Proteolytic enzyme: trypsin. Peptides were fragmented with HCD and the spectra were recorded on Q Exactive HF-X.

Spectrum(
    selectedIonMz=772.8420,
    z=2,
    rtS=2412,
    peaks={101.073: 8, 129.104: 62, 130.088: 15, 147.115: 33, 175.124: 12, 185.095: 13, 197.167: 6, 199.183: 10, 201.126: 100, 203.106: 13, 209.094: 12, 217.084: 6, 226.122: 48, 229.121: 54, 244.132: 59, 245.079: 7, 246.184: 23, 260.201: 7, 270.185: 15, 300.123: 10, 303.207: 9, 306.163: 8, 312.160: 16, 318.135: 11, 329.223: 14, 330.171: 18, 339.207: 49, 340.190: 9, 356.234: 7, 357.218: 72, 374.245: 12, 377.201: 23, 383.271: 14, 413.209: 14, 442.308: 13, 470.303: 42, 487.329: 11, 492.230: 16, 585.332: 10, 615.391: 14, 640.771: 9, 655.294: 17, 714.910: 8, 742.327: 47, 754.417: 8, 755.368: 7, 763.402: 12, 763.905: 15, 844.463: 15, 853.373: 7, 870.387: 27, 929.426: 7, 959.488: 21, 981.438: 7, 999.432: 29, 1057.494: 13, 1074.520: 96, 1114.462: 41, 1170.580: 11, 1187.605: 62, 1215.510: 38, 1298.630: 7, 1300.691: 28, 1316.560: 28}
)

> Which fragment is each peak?
y2 +MR = 306.163 | y3 +A = 377.201 | y4 +D = 492.230 | y5 +Y = 655.294 | y6 +S = 742.327 | y7 +Q = 870.387 | y8 +E = 999.432 | y9 +D = 1114.462 | y10 +T = 1215.510 | y11 +T = 1316.560 | b2 +DI = 229.121 | b3 +T = 330.171 | b3-H2O = 312.160 | b4-H2O = 413.209 | a2 = 201.126 | internal-TTD-H2O = 300.123 | internal-TTD = 318.135 | imm Q = 101.073

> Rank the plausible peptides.
DITTDEQSYDAMR
Estimated confidence: high
Competing matches: nothing close

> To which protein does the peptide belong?
Bifunctional metallophosphatase/5'-nucleotidase (KIJ07_06385, A0ABS7V4M3, Leuconostoc gelidum), residues 283 to 295; the same sequence is also encoded elsewhere (other genes: 3).

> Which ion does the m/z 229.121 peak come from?
The ion at m/z 229.121 is b2, corresponding to the first 2 residues (DI), charge 1+.

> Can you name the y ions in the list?
y2, y3, y4, y5, y6, y7, y8, y9, y10 and y11.